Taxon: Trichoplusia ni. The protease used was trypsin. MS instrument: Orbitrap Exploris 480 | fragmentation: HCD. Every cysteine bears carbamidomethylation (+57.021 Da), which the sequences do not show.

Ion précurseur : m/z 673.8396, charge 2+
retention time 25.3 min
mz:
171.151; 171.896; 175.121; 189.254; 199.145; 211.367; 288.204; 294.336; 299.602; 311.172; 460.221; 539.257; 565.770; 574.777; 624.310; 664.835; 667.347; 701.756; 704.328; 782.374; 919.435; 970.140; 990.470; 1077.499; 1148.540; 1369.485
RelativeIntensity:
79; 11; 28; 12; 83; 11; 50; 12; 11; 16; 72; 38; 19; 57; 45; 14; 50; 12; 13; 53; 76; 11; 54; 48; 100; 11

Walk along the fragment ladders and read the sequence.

Precursor m/z 673.8396, charge 2+, neutral mass 1345.665 Da.

y ladder, starting at 19.018 for water plus a proton, read from the C-terminus:
y1 175.121: +156.103 = R
y2 288.204: +113.083 = L/I
y(n) 667.347: +379.143 = a gap that this step does not resolve
y(n) 782.374: +115.027 = D
y(n) 919.435: +137.061 = H
y(n) 990.470: +71.035 = A
y(n) 1077.499: +87.029 = S
y(n) 1148.540: +71.041 = A
Delta (MH+ - last y): 198.13 = maybe V + V

Result: <198.13>ASAHD<379.143>LR, incomplete where a mass is shown. Read L as L or I.

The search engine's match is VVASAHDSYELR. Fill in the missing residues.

Gap 198.13 -> VV (198.137)
Gap 379.143 -> SYE (379.138)
The whole peptide comes to 1345.663 Da, against 1345.665 measured.

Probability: 0.99
Ion assignments: y10+ (1148.540); b2+ (199.145); a2+ (171.151); y7+ (919.435); y7++ (460.221); y10++ (574.777); y8+ (990.470); y6+ (782.374); y2+ (288.204); y5+ (667.347); y9+ (1077.499); y11++ (624.310); y9++ (539.257); y1+ (175.121); y10-H2O++ (565.770); precursor-H2O++ (664.835)